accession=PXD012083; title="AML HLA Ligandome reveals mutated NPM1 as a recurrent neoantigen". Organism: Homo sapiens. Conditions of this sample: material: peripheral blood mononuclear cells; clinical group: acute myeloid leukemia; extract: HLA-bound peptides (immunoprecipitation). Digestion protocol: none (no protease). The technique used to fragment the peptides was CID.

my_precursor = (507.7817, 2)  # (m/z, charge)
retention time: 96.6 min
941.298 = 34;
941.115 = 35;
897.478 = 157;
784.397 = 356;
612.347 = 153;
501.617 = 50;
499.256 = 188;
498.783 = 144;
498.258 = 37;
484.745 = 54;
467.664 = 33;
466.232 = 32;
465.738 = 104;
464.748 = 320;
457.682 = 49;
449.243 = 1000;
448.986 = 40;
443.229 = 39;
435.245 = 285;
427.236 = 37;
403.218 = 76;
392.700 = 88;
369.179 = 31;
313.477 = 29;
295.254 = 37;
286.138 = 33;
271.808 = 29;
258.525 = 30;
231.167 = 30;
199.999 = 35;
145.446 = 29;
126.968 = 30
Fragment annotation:
449.24 b(8)^2+
784.40 b(7)
499.26 b(4)
897.48 b(8)
612.35 b(5)
498.78 parent-H2O^2+
392.70 b(7)^2+
403.22 y(4)
286.14 int. IGD
231.17 y(2)
Top candidate: RDVQIGDIV (fairly high)
Modified residues: none | Chemical formula: C43H75N13O15 | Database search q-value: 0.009 | Protein: Small ribosomal subunit protein uS17 (RPS11, P62280) | Residues: 118-126 | Neutral mass: 1013.549 Da